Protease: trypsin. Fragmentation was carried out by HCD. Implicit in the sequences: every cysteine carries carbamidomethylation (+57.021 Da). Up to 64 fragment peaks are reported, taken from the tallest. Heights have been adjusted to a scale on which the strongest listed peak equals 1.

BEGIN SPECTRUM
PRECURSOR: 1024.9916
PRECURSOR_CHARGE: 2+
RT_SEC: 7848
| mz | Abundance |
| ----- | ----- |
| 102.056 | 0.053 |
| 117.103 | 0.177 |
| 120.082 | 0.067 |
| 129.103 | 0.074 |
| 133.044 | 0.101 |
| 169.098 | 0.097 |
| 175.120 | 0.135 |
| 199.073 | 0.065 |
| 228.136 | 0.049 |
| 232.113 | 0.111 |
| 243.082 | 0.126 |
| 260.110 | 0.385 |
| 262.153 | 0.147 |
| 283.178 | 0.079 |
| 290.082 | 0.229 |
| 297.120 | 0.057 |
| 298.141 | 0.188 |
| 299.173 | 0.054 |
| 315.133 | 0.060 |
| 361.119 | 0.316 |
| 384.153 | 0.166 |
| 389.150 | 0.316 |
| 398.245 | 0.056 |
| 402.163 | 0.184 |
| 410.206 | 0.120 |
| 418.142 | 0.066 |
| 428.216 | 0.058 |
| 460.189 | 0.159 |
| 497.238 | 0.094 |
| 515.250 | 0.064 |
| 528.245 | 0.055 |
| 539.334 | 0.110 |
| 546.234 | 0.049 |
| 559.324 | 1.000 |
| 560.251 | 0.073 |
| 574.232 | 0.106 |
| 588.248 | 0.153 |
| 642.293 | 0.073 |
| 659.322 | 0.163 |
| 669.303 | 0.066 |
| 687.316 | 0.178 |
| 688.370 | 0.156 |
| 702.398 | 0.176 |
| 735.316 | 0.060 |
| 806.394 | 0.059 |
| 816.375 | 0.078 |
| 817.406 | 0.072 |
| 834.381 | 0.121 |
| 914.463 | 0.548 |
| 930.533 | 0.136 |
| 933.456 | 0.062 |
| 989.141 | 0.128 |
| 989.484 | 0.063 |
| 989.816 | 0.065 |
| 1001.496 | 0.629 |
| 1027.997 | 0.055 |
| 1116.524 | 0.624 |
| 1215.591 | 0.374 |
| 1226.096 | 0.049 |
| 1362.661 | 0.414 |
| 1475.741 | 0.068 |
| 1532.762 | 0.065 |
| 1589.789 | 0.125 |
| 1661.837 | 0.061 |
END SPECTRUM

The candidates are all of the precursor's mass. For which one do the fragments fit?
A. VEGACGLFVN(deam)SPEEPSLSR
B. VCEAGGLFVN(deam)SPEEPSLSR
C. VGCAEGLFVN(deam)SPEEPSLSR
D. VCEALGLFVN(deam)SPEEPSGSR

B, namely VCEAGGLFVN(deam)SPEEPSLSR. The number of matched b and y ions is 16 for A, 20 for B, 16 for C and 6 for D.

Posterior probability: 0.99
Marked peaks: 175.120 y1 | 262.153 y2 | 559.324 y5 | 688.370 y6 | 817.406 y7 | 914.463 y8 | 1001.496 y9 | 1116.524 y10 | 1215.591 y11 | 1362.661 y12 | 1475.741 y13 | 1532.762 y14 | 1589.789 y15 | 260.110 b2 | 389.150 b3 | 460.189 b4 | 574.232 b6 | 687.316 b7 | 834.381 b8 | 933.456 b9 | 669.303 b7-H2O | 816.375 b8-H2O | 232.113 a2 | 546.234 a6 | 659.322 a7 | 806.394 a8 | 228.136 int GGL | 290.082 int CE | 299.173 int AGGL | 315.133 int EAGG | 361.119 int CEA | 418.142 int CEAG | 102.056 Imm-E | 120.082 Imm-F | 133.044 Imm-C(cam)